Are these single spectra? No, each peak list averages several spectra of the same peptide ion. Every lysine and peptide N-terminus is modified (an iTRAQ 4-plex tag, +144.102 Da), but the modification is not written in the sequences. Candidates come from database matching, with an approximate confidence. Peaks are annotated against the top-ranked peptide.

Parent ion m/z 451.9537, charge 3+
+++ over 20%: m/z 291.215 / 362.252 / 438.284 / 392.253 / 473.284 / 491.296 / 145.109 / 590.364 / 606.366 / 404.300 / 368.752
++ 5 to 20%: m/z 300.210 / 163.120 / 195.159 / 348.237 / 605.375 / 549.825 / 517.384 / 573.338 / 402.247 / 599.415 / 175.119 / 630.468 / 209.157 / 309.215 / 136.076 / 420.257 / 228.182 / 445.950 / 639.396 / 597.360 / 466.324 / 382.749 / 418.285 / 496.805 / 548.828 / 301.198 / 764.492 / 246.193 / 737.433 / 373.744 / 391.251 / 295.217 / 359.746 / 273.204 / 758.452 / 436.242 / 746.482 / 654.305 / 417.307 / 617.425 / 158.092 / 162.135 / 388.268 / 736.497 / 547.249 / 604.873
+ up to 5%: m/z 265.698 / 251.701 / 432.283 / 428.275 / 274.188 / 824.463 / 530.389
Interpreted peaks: 145.109 -> cleaved tag | 209.157 -> b1^2 | 265.698 -> b2^2 | 273.204 -> y1-18 | 274.188 -> y1-17 | 291.215 -> y1 | 300.210 -> b3-18^2 | 309.215 -> b3^2 | 362.252 -> y2 | 373.744 -> b4-18^2 | 382.749 -> b4^2 | 417.307 -> b1 | 432.283 -> b5^2 | 445.950 -> precursor-18^3 | 473.284 -> y3-18 | 491.296 -> y3 | 496.805 -> b6^2 | 530.389 -> b2 | 573.338 -> y4-17 | 590.364 -> y4 | 599.415 -> b3-18 | 617.425 -> b3 | 736.497 -> a4 | 737.433 -> y5 | 746.482 -> b4-18 | 764.492 -> b4 | 824.463 -> y6
Plausible peptides:
  KISFVEAK [0.99]
Mods: only the fixed ones | Molecular formula: C55[13C]9H108N13[15N]3O15 | Calculated mass: 1352.8393 Da | Intensity explained: 50%

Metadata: The sample under study is from Plasmodium falciparum. Note that fragmentation was by HCD.